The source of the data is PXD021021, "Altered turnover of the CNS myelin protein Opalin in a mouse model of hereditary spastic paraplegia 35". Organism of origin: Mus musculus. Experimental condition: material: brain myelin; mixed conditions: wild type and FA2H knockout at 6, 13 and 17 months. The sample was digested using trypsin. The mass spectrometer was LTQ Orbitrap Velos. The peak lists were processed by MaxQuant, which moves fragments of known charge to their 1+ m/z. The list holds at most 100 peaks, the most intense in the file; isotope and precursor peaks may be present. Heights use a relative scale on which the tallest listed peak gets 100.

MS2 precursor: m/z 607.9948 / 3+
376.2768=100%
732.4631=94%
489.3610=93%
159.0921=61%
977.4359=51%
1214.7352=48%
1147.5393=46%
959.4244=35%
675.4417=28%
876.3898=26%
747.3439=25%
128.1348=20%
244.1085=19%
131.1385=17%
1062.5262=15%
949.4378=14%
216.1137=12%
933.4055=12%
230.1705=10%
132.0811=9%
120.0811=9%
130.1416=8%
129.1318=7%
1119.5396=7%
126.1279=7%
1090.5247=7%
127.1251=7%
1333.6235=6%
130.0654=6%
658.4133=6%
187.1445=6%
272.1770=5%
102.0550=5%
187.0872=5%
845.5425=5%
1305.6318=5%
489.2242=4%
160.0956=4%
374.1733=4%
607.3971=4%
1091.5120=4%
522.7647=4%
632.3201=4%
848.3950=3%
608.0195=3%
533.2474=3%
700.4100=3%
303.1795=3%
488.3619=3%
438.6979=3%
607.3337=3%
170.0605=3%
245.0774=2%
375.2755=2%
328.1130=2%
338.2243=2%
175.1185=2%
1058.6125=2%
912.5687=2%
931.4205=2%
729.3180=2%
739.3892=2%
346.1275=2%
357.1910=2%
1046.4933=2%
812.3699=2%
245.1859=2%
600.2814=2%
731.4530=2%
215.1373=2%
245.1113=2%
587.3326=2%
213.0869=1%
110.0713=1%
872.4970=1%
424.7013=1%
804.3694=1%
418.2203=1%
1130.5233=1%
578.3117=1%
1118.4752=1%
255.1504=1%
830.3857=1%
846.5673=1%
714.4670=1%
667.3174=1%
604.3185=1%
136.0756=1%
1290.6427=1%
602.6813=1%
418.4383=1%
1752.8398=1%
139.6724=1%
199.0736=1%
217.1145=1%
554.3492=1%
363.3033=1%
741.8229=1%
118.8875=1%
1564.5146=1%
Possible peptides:
- FNRDVDETIGWIK(+229.16) (0.99)
Precursor mass error: +0.1 ppm
Backbone bonds with an ion: 10 of 12
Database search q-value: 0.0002
From protein: Spectrin alpha chain, non-erythrocytic 1 (Sptan1, P16546)
Position in protein: 260-272
Protein's organism: Mus musculus
Matched peaks: {"102.0550": "E immonium", "120.0811": "F immonium", "126.1279": "reporter ion", "127.1251": "reporter ion", "128.1348": "reporter ion", "129.1318": "reporter ion", "130.1416": "reporter ion", "131.1385": "reporter ion", "159.0921": "W immonium", "160.0956": "W immonium M+1", "230.1705": "whole tag", "244.1085": "b2-H2O", "245.0774": "int DE", "245.1113": "b2-H2O M+1", "245.1859": "y2++", "328.1130": "int DET-H2O", "338.2243": "y3++", "346.1275": "int DET", "357.1910": "int IGW", "374.1733": "b6++", "376.2768": "y1", "418.2203": "b3", "438.6979": "b7++", "489.2242": "b8++", "489.3610": "y2", "533.2474": "b4", "604.3185": "a5", "632.3201": "b5", "658.4133": "y3-NH3", "667.3174": "b11++", "675.4417": "y3", "732.4631": "y4", "747.3439": "b6", "845.5425": "y5", "848.3950": "a7", "876.3898": "b7", "949.4378": "a8", "959.4244": "b8-H2O", "977.4359": "b8", "1058.6125": "y7-NH3", "1062.5262": "a9", "1090.5247": "b9", "1119.5396": "a10", "1130.5233": "b10-NH3", "1147.5393": "b10", "1305.6318": "a11", "1333.6235": "b11"}